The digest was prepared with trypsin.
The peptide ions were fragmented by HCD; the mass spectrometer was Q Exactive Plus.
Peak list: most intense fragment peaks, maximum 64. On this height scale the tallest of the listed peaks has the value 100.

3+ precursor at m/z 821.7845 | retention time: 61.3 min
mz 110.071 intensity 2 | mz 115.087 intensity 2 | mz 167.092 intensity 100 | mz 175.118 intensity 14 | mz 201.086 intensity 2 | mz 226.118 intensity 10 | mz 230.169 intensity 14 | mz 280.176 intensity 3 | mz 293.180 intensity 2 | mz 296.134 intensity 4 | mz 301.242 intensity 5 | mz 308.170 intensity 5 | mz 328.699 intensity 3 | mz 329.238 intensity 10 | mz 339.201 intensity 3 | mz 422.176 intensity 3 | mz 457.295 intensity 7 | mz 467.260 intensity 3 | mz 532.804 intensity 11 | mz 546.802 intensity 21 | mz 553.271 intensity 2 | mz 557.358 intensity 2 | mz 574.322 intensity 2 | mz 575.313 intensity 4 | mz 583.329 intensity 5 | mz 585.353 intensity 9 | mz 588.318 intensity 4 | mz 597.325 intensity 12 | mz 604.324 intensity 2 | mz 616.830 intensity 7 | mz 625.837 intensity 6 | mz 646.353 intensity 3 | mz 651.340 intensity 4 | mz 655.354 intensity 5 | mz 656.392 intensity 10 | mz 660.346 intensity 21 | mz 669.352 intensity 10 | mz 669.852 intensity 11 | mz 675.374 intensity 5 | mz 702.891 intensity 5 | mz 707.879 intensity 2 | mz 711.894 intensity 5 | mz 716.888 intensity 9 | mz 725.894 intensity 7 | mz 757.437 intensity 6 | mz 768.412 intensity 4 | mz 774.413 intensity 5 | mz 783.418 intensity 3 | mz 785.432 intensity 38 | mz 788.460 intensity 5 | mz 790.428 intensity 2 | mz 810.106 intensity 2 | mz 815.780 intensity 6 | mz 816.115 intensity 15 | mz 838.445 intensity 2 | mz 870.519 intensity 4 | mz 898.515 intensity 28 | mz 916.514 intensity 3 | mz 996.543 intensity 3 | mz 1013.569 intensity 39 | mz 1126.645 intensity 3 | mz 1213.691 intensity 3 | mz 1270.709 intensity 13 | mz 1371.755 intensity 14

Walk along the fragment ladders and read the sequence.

The precursor sits at m/z 821.7845 with charge 3+, so the neutral mass is 2462.332 Da.

The y-ion series, read from the C-terminus, with a start of 19.018 (water plus a proton):
y1 175.118: +156.100 = R
y(n) 675.374: +500.256 = an unread stretch
y(n) 788.460: +113.086 = L/I
y(n) 916.514: +128.054 = Q
y(n) 1013.569: +97.055 = P
y(n) 1126.645: +113.076 = L/I
y(n) 1213.691: +87.046 = S
y(n) 1270.709: +57.018 = G
y(n) 1371.755: +101.046 = T
Taking the last y ion from MH+ leaves 1091.58 = an unread stretch

Stepping through the b ions from the N-terminus, beginning from a proton (1.007):
b1 329.238: +328.231 = V with the terminal +229.16
b2 457.295: +128.057 = Q
b3 585.353: +128.058 = Q
b4 656.392: +71.039 = A
b5 785.432: +129.040 = E
b6 898.515: +113.083 = L/I

Given the precursor mass, the b ion at 898.515 and the y ion at 1371.755 break bonds that are 194.08 apart: H(+57.02)

These steps get as far as (+229.16)-VQQAELH(+57.02)TGSLPQL[500.256 Da]R, leaving the gaps open. L stands for leucine or isoleucine, which have the same mass.

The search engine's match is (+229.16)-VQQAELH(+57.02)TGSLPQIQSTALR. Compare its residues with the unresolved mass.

Gap 500.256 -> QSTAL (500.259)
Its calculated mass is 2462.344 Da, and the precursor gives 2462.332.

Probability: 90%
Assignments: 1013.569: y9, 785.432: b5, 898.515: b6, 660.346: b10-H2O++, 546.802: b7++, 816.115: precursor-NH3+++, 230.169: intact tag, 175.118: y1, 1371.755: y13, 1270.709: y12, 597.325: b8++, 669.852: b10++ M+1, 329.238: b1, 226.118: PQ internal, 656.392: b4, 669.352: b10++, 716.888: b11-H2O++, 585.353: b3, 616.830: b9-H2O++, 457.295: b2, 725.894: b11++, 815.780: precursor-H2O+++, 625.837: b9++, 757.437: a5, 675.374: y6, 301.242: a1, 788.460: y7, 308.170: LH(+57.02) internal, 774.413: b12++, 296.134: H(+57.02)T internal, 870.519: a6, 768.412: b5-NH3, 588.318: b8-H2O++, 1213.691: y11, 467.260: PQIQ internal, 916.514: y8, 339.201: LPQ internal, 783.418: y14++, 1126.645: y10, 996.543: y9-NH3, 280.176: LH(+57.02)-CO internal, 838.445: b13++, 557.358: a3, 110.071: immonium H, 201.086: AE internal